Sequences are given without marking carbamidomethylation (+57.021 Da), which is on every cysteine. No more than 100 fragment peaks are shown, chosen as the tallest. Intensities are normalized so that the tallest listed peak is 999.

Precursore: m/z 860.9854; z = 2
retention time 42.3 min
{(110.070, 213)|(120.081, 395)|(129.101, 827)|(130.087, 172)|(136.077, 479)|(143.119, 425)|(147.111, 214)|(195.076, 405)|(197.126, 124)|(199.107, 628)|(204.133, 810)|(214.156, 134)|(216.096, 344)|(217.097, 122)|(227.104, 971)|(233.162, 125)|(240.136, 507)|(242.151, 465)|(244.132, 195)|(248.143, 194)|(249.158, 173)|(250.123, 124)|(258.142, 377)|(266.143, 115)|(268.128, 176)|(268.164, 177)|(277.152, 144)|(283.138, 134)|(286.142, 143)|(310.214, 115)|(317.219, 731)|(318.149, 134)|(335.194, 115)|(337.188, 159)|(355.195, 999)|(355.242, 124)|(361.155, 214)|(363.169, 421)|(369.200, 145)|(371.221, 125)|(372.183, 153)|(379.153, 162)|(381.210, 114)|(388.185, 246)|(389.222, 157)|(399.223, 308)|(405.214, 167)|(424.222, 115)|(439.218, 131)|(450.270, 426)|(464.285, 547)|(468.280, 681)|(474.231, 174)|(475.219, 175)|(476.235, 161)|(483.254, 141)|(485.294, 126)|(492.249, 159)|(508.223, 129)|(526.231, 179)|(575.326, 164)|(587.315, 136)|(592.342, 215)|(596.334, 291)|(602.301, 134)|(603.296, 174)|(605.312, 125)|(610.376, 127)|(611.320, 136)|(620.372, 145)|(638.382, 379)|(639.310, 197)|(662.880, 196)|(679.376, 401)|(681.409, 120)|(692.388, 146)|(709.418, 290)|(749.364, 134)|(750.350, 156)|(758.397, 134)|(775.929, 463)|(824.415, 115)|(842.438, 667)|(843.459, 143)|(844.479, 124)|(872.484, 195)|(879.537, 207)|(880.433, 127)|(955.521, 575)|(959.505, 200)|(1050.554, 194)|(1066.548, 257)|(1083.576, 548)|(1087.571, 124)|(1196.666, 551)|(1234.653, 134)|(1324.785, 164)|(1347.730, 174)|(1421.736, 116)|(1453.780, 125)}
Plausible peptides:
1) GLPEKLQLYSQFLGK, probability 0.99
PTMs: none | Theoretical neutral mass: 1719.9560 Da | Precursor mass error: +0.2 ppm | Intensity explained: 48% | Bonds covered: 13 of 14 | Observed mass: 1719.956 Da
Annotated peaks: 147.111 = y1 | 204.133 = y2 | 317.219 = y3 | 464.285 = y4 | 592.342 = y5 | 679.376 = y6 | 842.438 = y7 | 955.521 = y8 | 1083.576 = y9 | 1196.666 = y10 | 662.880 = y11++ | 1453.780 = y12 | 775.929 = y13++ | 268.164 = b3 | 638.382 = b6 | 879.537 = b8 | 129.101 = y1-H2O | 130.087 = y1-NH3 | 824.415 = y7-H2O | 1066.548 = y9-NH3 | 620.372 = b6-H2O | 143.119 = a2 | 337.188 = internal PEK-H2O | 355.195 = internal PEK | 405.214 = internal QLY | 468.280 = internal LPEK | 526.231 = internal YSQF | 596.334 = internal PEKLQ | 709.418 = internal PEKLQL | 120.081 = F immonium | 136.077 = Y immonium

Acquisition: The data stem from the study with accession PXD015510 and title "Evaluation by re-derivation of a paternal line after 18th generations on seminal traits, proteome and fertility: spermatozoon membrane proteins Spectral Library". Sampled organism(s): Oryctolagus cuniculus cuniculus. Sample conditions: strain: paternal line R; material: spermatozoa. The protease used was trypsin. Tandem mass spectra were obtained on TripleTOF 5600.